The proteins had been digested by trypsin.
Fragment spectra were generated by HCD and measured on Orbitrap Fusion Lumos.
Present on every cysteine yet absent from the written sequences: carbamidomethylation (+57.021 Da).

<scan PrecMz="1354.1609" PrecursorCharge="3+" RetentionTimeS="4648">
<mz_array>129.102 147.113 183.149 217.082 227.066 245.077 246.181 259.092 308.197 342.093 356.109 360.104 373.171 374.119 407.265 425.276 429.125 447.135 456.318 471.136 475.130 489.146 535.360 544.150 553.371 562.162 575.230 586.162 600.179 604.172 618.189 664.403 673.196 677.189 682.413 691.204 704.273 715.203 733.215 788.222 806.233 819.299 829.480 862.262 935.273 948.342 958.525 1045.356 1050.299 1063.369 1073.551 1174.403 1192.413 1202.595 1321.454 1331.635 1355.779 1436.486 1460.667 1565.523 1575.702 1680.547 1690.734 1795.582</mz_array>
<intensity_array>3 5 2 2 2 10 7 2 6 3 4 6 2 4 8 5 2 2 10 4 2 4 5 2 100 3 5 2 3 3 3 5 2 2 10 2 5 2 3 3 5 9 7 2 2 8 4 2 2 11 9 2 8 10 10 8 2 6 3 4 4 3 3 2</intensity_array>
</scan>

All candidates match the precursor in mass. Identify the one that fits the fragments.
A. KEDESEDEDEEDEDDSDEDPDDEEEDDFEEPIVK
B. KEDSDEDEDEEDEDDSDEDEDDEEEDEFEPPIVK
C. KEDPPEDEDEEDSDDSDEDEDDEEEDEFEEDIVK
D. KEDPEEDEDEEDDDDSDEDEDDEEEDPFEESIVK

Which one? B, KEDSDEDEDEEDEDDSDEDEDDEEEDEFEPPIVK.

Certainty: very high, 99%
Peak labels:
129.102	y1-18
147.113	y1
217.082	int ED-28
227.066	int ED-18
245.077	int ED
246.181	y2
259.092	int EE
308.197	int PPI
342.093	int DED-18
356.109	int EDE-18
360.104	int DED
373.171	b3
374.119	int EDE
407.265	int PPIV
447.135	int EDSD
456.318	y4
475.130	int DEDD
489.146	int DEDE
553.371	y5
575.230	b5
664.403	y6-18
682.413	y6
704.273	b6
819.299	b7
829.480	y7
948.342	b8
958.525	y8
1045.356	b9-18
1063.369	b9
1073.551	y9
1174.403	b10-18
1192.413	b10
1202.595	y10
1321.454	b11
1331.635	y11
1436.486	b12
1460.667	y12
1565.523	b13
1575.702	y13
1680.547	b14
1690.734	y14
1795.582	b15